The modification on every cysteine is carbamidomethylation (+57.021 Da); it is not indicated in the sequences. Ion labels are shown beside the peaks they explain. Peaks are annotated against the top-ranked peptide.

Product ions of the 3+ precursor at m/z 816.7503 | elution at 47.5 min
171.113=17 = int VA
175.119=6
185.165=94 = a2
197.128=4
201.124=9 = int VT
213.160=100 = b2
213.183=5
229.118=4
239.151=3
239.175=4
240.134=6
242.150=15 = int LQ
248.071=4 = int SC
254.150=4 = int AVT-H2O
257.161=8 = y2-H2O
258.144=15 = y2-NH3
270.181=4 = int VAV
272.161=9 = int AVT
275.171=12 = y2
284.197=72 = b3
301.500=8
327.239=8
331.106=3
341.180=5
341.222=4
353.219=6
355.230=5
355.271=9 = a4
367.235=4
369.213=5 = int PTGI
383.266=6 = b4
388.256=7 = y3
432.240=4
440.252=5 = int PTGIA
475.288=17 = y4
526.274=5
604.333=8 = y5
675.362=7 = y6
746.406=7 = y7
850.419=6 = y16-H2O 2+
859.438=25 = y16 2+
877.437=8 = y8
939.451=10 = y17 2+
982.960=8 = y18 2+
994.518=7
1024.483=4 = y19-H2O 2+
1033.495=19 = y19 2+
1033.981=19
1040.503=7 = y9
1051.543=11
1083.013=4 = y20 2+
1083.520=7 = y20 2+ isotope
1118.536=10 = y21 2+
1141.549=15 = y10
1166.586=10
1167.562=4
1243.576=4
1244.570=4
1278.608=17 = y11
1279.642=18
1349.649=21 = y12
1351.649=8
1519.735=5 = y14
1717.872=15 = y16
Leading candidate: IVAVTSCPTGIAHTYMAAESLQK (prob. 0.99)
Mods: only the fixed ones
Monoisotopic mass: 2447.2189 Da
Bonds covered: 18 of 22
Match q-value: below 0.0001
From protein: Fructose-specific PTS transporter subunit EIIC (OGH68_01945, A0ABY6I069)
Residues whose order the peaks leave open: I1-V2, P8-T9, G10-I11, Q22-K23

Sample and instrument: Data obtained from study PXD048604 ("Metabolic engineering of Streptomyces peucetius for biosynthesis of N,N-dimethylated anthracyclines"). Origin (species): Streptomyces peucetius subsp. caesius. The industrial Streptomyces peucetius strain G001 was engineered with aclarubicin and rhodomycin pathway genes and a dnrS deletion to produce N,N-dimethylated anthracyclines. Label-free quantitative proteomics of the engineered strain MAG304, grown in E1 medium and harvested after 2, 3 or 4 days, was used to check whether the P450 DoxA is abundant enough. For digestion, trypsin was used. MS/MS on Q Exactive HF, fragmentation by HCD.